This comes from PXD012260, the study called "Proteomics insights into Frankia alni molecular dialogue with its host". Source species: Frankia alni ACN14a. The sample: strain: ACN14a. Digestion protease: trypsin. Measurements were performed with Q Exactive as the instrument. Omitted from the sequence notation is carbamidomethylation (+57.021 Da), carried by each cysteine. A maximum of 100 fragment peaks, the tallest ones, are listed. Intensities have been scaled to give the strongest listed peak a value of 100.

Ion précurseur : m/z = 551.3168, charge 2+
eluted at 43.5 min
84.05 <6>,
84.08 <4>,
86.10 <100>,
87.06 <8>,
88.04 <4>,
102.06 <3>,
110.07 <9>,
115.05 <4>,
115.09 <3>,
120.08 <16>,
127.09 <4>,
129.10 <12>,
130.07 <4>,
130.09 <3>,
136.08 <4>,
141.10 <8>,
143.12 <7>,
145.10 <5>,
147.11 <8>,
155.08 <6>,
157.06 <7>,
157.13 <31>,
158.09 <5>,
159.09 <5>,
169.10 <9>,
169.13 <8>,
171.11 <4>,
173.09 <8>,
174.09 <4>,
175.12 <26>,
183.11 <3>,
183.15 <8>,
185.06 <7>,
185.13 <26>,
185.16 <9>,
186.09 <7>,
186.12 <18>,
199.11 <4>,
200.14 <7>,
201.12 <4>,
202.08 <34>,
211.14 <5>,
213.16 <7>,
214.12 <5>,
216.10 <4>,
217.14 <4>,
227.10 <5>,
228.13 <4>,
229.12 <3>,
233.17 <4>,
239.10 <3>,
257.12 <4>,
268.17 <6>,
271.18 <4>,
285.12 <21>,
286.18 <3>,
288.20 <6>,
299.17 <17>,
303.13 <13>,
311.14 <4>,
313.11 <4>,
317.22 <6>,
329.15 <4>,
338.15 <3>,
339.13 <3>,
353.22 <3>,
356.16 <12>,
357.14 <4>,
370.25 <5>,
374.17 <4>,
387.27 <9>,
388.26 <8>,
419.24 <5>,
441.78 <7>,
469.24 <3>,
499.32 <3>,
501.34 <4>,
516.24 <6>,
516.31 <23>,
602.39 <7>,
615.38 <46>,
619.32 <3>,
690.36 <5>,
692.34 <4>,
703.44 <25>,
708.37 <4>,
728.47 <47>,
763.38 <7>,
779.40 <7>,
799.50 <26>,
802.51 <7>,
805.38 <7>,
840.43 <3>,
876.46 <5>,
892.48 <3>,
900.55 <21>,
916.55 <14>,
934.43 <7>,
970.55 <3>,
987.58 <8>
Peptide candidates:
- SNTALVEVLR [0.99]
Modifications: none
Formula: C47H84N14O16
Theoretical neutral mass: 1100.6190 Da
Error: +0.1 ppm
Cleavages seen: 8 of 9
Protein match: Gamma-glutamyl phosphate reductase (proA, Q0RPF2)
Species: Frankia alni
Annotated peaks: imm. E-H2O at 84.05 | imm. L/I at 86.10 | imm. N at 87.06 | imm. E at 102.06 | internal-TA-CO at 145.10 | internal-TA-H2O at 155.08 | y1-NH3 at 158.09 | internal-TA at 173.09 | a2 at 174.09 | y1 at 175.12 | b2-NH3 at 185.06 | internal-LV-CO at 185.16 | internal-VE-CO at 201.12 | b2 at 202.08 | internal-LV at 213.16 | internal-NT at 216.10 | internal-VE at 229.12 | internal-TAL-H2O at 268.17 | y2-NH3 at 271.18 | b3-H2O at 285.12 | internal-TAL at 286.18 | y2 at 288.20 | b3 at 303.13 | b4-H2O at 356.16 | b4-NH3 at 357.14 | y3-NH3 at 370.25 | b4 at 374.17 | y3 at 387.27 | y8-H2O²⁺ at 441.78 | b5-H2O at 469.24 | y4 at 516.31 | y5 at 615.38 | y6 at 728.47 | y7 at 799.50 | y8 at 900.55
Likely also present: IANVTTLAGLK [z=2] - y1 at 147.11 | b2 at 185.13 | b3 at 299.17 | y3 at 317.22 | y4 at 388.26 | y5 at 501.34 | y6 at 602.39 | y7 at 703.44 | y8 at 802.51 | y9 at 916.55 | y10 at 987.58